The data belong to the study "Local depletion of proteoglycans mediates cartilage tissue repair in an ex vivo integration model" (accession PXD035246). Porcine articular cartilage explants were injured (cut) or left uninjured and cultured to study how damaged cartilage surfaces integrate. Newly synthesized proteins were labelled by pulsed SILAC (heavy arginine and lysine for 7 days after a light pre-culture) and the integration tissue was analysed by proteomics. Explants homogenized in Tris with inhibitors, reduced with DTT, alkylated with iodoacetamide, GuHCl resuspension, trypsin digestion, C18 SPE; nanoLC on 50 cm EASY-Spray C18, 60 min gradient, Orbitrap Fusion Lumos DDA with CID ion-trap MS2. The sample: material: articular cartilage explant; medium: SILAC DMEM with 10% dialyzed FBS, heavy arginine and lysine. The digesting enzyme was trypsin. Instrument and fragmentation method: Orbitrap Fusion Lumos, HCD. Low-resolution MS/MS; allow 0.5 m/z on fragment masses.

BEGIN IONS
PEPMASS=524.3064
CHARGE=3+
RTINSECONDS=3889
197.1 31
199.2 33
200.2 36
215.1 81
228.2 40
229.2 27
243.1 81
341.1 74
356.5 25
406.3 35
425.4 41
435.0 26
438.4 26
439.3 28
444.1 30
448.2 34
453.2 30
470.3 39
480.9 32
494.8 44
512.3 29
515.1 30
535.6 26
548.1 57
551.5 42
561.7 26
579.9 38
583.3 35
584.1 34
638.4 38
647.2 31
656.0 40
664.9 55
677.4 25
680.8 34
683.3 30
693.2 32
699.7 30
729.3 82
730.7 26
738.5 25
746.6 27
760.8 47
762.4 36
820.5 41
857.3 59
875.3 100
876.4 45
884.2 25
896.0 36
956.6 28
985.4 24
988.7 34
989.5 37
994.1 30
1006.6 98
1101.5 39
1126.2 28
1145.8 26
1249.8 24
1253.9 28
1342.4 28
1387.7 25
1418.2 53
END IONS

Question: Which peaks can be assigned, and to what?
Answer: y3 406.3, y5 647.2, y6 762.4, y7 875.3, y7++ 438.4, y8 988.7, y8++ 494.8, y9 1101.5, y9++ 551.5, y11++ 664.9, y12++ 729.3, b2 243.1, b4 470.3, a2 215.1, b5 or b10++ 583.3, y7 isotope 876.4

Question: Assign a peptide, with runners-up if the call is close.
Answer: LENLLLLDLQHNK[+8.0142] (99%)

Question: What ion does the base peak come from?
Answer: m/z 875.3 is y7: the last 7 residues (LDLQHNK), charge 1+.